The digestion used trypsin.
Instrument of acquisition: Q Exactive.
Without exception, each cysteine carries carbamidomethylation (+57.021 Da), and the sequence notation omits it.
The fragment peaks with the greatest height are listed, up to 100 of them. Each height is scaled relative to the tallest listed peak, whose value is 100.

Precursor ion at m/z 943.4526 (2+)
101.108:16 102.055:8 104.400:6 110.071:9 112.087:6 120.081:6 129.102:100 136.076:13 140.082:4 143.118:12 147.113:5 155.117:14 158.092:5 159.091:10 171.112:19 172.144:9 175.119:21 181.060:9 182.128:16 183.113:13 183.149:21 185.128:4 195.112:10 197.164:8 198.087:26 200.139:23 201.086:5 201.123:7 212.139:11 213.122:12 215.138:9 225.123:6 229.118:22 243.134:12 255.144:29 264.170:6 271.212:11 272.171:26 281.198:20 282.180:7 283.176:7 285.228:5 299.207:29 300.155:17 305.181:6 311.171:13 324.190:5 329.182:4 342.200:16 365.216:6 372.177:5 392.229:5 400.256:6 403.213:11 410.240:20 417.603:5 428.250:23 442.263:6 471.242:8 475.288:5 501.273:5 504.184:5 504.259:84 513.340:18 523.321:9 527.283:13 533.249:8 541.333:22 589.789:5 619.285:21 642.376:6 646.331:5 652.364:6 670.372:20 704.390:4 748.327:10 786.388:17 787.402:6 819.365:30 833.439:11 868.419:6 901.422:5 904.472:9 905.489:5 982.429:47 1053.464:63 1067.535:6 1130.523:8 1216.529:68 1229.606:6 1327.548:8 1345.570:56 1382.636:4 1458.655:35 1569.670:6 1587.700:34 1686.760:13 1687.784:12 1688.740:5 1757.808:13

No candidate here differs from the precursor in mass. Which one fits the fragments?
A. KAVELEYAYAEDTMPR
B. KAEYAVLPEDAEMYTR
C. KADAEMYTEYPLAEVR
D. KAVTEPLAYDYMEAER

A, which is KAVELEYAYAEDTMPR.

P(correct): 99%
Peak annotations: {"y4": 504.259, "y10": 1216.529, "y9": 1053.464, "y11": 1345.570, "y8": 982.429, "y12": 1458.655, "y13": 1587.700, "y7": 819.365, "y2-NH3": 255.144, "b3": 299.207, "y2": 272.171, "b2": 200.139, "b4": 428.250, "internal-VE": 229.118, "b5": 541.333, "y1": 175.119, "y5": 619.285, "b6": 670.372, "b3-H2O": 281.198, "b4-H2O": 410.240, "internal-AV": 171.112, "a5": 513.340, "internal-AVE": 300.155, "a1": 101.108, "b2-H2O": 182.128, "internal-VEL": 342.200, "y15": 1757.808, "imm Y": 136.076, "y14": 1686.760, "b2-NH3": 183.113, "internal-EL": 243.134, "internal-AV-CO": 143.118, "b7": 833.439, "a3": 271.212, "y3": 403.213, "y6": 748.327, "b5-H2O": 523.321, "internal-EL-CO": 215.138, "b8": 904.472, "a2": 172.144, "y11-H2O": 1327.548, "imm E": 102.055, "internal-VELE": 471.242, "internal-VE-CO": 201.123, "b3-NH3": 282.180, "a4": 400.256, "imm R-NH3": 112.087, "b9": 1067.535, "b6-H2O": 652.364, "internal-EL-H2O": 225.123, "internal-AE": 201.086, "internal-ELE": 372.177, "y1-NH3": 158.092, "internal-VEL-H2O": 324.190, "b12": 1382.636}